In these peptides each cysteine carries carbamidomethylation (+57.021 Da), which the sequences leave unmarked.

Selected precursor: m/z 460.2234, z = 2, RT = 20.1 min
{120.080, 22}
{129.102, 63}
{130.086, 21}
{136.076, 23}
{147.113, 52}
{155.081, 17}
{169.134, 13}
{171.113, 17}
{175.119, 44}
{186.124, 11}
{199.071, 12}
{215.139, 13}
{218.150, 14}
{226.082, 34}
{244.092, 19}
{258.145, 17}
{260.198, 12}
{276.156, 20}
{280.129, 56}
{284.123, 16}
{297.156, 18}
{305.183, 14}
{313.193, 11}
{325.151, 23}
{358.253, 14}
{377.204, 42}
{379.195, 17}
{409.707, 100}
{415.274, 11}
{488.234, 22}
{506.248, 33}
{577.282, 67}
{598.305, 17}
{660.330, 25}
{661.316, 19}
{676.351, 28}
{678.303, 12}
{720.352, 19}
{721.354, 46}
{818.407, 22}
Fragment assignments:
147.113 y1 +K
276.156 y2 +E
377.204 y3 +T
506.248 y4 +E
577.282 y5 +A
676.351 y6 +V
244.092 b2 +EN
129.102 y1-H2O
130.086 y1-NH3
258.145 y2-H2O
488.234 y4-H2O
226.082 b2-H2O
325.151 b3-H2O
Match: ENVAETEK 99%
Theoretical neutral mass: 918.4294 Da
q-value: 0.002
Neutral mass: 918.432 Da

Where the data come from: Sample organism: Homo sapiens. For digestion, trypsin was used. Acquired on Q Exactive with HCD.